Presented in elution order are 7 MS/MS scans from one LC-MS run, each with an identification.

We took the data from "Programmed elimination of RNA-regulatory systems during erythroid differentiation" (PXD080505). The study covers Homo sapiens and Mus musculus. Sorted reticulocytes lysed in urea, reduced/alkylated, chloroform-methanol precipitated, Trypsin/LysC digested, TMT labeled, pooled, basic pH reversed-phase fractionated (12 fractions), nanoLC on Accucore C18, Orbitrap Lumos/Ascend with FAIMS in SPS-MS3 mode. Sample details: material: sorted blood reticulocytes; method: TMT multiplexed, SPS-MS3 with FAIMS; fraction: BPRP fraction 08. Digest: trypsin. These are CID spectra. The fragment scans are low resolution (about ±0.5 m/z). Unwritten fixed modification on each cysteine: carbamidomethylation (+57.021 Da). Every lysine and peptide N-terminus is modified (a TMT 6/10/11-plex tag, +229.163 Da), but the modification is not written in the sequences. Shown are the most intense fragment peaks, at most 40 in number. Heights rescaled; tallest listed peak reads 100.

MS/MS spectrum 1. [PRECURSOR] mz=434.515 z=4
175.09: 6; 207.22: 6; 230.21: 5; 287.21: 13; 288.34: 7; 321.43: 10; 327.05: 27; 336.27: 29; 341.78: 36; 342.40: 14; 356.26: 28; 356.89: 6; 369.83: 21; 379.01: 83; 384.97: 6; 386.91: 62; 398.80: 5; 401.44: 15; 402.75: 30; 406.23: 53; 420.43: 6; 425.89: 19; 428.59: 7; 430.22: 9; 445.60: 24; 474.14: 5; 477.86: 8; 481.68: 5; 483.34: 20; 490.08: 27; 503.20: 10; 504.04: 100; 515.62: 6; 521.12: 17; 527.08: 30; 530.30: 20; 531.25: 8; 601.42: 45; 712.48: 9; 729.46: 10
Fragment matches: 175.09 -> y(1) +R, 401.44 -> y(3) +IL, 530.30 -> y(4) +E, 601.42 -> y(5) +A, 729.46 -> y(6) +Q, 287.21 -> b(1) +G, 386.91 -> b(3)^2+ +QK, 504.04 -> b(5)^2+ +PH, 336.27 -> b(5)^3+, 379.01 -> b(6)^3+ +Q, 402.75 -> b(7)^3+ +A, 521.12 -> b(10)^3+ +EIL, 712.48 -> y(6)-NH3, 356.26 -> y(6)-H2O^2+, 430.22 -> p-H2O^4+, 531.25 -> y(4) iso1
Candidates:
- GQKPHQAEILR (confidence 99%)
PTMs: only the fixed ones; Species: Mus musculus; Neutral mass: 1734.031 Da; Residues the ladder does not order: Q2-K3, P4-H5

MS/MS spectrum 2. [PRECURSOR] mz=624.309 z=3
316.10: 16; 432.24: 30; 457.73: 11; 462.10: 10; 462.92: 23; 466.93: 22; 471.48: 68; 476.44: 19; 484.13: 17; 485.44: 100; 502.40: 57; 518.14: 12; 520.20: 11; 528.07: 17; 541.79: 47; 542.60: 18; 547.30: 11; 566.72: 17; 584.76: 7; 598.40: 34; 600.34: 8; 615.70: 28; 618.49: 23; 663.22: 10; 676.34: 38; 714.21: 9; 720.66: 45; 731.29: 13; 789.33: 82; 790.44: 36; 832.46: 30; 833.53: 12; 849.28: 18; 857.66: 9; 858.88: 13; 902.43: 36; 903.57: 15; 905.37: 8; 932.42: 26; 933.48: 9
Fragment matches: 432.24 -> y(3) +CPR, 547.30 -> y(4) +D, 676.34 -> y(5) +E, 789.33 -> y(6) +I, 902.43 -> y(7) +I, 520.20 -> y(8)^2+ +H, 731.29 -> b(4), 832.46 -> b(5) +T, 485.44 -> b(6)^2+ +H, 541.79 -> b(7)^2+ +I, 598.40 -> b(8)^2+ +I, 663.22 -> b(9)^2+ +E, 720.66 -> b(10)^2+ +D, 849.28 -> b(12)^2+ +CP, 600.34 -> b(3)-NH3, 476.44 -> b(6)-H2O^2+, 618.49 -> p-H2O^3+, 790.44 -> y(6) iso1, 833.53 -> b(5) iso1, 903.57 -> y(7) iso1
Candidates:
- CQVNTHIIEDCPR (confidence 99%)
PTMs: only the fixed ones; Species: Mus musculus; Neutral mass: 1869.905 Da; Residues the ladder does not order: C1-N4, C11-P12

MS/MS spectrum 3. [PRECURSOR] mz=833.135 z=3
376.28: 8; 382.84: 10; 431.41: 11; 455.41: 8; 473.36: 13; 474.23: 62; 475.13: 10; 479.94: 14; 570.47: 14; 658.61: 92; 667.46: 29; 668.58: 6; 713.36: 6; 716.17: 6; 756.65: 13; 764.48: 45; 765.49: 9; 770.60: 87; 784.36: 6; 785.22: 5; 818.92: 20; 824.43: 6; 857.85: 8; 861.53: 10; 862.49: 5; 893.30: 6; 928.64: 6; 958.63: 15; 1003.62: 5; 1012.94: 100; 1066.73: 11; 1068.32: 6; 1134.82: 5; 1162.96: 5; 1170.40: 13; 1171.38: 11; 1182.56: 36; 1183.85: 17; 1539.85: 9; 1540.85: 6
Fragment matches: 376.28 -> y(1) +K, 473.36 -> y(2) +P, 570.47 -> y(3) +P, 667.46 -> y(4) +P, 764.48 -> y(5) +P, 382.84 -> y(5)^2+, 861.53 -> y(6) +P, 431.41 -> y(6)^2+, 958.63 -> y(7) +P, 479.94 -> y(7)^2+, 658.61 -> y(8)^2+ +K, 716.17 -> y(9)^2+ +D, 857.85 -> y(12)^2+ +GPE, 893.30 -> y(13)^2+ +A, 928.64 -> y(14)^2+ +A, 474.23 -> b(2) +ED, 713.36 -> b(5) +PAA, 784.36 -> b(6) +A, 1182.56 -> b(10), 1539.85 -> b(11) +K, 770.60 -> b(11)^2+, 818.92 -> b(12)^2+ +P, 455.41 -> y(2)-H2O, 1003.62 -> y(16)-H2O^2+, 824.43 -> b(7)-NH3, 1012.94 -> y(16)^2+ or b(16)^2+, 475.13 -> b(2) iso1, 668.58 -> y(4) iso1, 765.49 -> y(5) iso1, 862.49 -> y(6) iso1, 1540.85 -> b(11) iso1
Candidates:
- EDPAAAGPEDKPPPPPPK (confidence 99%)
PTMs: only the fixed ones; Species: Mus musculus; Neutral mass: 2496.383 Da; Residues the ladder does not order: E1-D2, P3-A4, G7-E9

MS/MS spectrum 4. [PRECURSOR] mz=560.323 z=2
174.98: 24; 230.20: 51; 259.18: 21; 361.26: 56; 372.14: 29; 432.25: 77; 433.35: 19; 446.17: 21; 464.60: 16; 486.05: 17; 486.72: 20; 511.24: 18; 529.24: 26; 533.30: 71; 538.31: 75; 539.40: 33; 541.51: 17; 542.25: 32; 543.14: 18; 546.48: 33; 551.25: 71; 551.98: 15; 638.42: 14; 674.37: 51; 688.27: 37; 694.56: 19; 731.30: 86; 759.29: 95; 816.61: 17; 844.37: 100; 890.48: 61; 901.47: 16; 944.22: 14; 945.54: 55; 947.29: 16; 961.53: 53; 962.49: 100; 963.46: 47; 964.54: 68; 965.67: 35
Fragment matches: 174.98 -> y(1) +R, 446.17 -> y(4) +GLT, 688.27 -> y(6) +EL, 759.29 -> y(7) +A, 361.26 -> b(1) +M, 432.25 -> b(2) +A, 674.37 -> b(4) +EL, 731.30 -> b(5) +G, 844.37 -> b(6) +L, 945.54 -> b(7) +T, 259.18 -> y(2)-NH3, 372.14 -> y(3)-NH3, 533.30 -> a(3), 551.25 -> p-H2O^2+, 433.35 -> b(2) iso1
Candidates:
- MAELGLTR (confidence 99%)
PTMs: only the fixed ones; Neutral mass: 1118.631 Da; Residues the ladder does not order: E3-L4

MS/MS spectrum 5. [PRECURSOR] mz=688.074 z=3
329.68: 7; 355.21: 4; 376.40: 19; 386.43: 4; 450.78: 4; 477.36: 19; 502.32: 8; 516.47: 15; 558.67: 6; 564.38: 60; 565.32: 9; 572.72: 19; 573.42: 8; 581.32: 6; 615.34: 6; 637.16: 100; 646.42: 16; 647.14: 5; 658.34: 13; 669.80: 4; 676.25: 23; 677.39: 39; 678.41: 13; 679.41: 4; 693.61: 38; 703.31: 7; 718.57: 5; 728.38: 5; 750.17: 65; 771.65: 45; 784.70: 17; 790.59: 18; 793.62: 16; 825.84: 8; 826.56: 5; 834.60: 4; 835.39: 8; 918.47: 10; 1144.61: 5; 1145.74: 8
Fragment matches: 376.40 -> y(1) +K, 477.36 -> y(2) +T, 564.38 -> y(3) +S, 677.39 -> y(4) +I, 790.59 -> y(5) +I, 918.47 -> y(6) +Q, 646.42 -> y(9)^2+ +PYI, 703.31 -> y(10)^2+ +L, 771.65 -> y(11)^2+ +H, 658.34 -> b(3) +YQH, 329.68 -> b(3)^2+, 386.43 -> b(4)^2+ +L, 1144.61 -> b(7) +PYI, 572.72 -> b(7)^2+, 637.16 -> b(8)^2+ +Q, 693.61 -> b(9)^2+ +I, 750.17 -> b(10)^2+ +I, 793.62 -> b(11)^2+ +S, 450.78 -> y(6)-H2O^2+, 826.56 -> y(12)-H2O^2+, 784.70 -> b(11)-H2O^2+, 516.47 -> b(6)^2+ or y(7)^2+, 565.32 -> y(3) iso1, 678.41 -> y(4) iso1
Candidates:
- YQHLPYIQIISTK (confidence 95%)
PTMs: only the fixed ones; Neutral mass: 2061.200 Da; Residues the ladder does not order: Y1-Q2, P5-I7

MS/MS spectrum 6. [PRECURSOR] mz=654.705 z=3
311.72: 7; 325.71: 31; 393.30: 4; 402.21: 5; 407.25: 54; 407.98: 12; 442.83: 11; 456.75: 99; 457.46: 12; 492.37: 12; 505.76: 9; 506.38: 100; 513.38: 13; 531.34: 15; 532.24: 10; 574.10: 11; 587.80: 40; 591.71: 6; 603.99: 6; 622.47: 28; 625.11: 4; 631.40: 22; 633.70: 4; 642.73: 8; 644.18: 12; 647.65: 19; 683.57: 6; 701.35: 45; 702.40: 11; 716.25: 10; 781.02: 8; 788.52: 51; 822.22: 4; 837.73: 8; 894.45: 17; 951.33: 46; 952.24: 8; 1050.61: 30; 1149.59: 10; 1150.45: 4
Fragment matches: 402.21 -> y(3) +NIR, 531.34 -> y(4) +E, 644.18 -> y(5) +L, 701.35 -> y(6) +G, 788.52 -> y(7) +S, 951.33 -> y(8) +Y, 1050.61 -> y(9) +V, 1149.59 -> y(10) +V, 513.38 -> b(3) +LGL, 325.71 -> b(4)^2+ +H, 407.25 -> b(5)^2+ +Y, 456.75 -> b(6)^2+ +V, 506.38 -> b(7)^2+ +V, 587.80 -> b(8)^2+ +Y, 631.40 -> b(9)^2+ +S, 781.02 -> b(12)^2+ +GLE, 683.57 -> y(6)-H2O, 622.47 -> b(9)-H2O^2+ or a(4), 716.25 -> b(11)^2+ or y(12)-H2O^2+, 894.45 -> b(14)^2+ or b(6)-H2O, 702.40 -> y(6) iso1, 952.24 -> y(8) iso1, 1150.45 -> y(10) iso1
Candidates:
- LGLHYVVYSGLENIR (confidence 99%)
PTMs: only the fixed ones; Species: Mus musculus; Neutral mass: 1961.093 Da; Residues the ladder does not order: L1-L3, N13-R15

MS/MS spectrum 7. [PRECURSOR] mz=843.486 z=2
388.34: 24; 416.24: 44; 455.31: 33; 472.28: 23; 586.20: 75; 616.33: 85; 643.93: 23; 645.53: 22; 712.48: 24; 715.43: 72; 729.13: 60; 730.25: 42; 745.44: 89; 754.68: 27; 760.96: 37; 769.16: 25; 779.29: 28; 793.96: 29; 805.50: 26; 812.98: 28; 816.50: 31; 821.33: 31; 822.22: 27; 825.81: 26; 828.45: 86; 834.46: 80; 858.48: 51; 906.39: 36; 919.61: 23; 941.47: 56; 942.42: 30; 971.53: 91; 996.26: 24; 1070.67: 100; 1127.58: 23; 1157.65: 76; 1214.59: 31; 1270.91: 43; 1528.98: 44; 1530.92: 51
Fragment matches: 472.28 -> y(4), 715.43 -> y(7) +VGS, 828.45 -> y(8) +L, 941.47 -> y(9) +L, 1157.65 -> y(11) +SE, 1270.91 -> y(12) +I, 416.24 -> b(2) +GE, 745.44 -> b(5) +ISE, 858.48 -> b(6) +L, 971.53 -> b(7) +L, 1127.58 -> b(9) +VG, 1214.59 -> b(10) +S, 455.31 -> y(4)-NH3, 388.34 -> a(2), 616.33 -> y(6) or b(4), 1070.67 -> y(10) or b(8), 834.46 -> p-H2O^2+, 942.42 -> y(9) iso1
Candidates:
- GEISELLVGSPSIR (confidence 99%)
PTMs: only the fixed ones; Neutral mass: 1684.957 Da; Residues the ladder does not order: G1-E2, S4-E5, V8-G9, P11-R14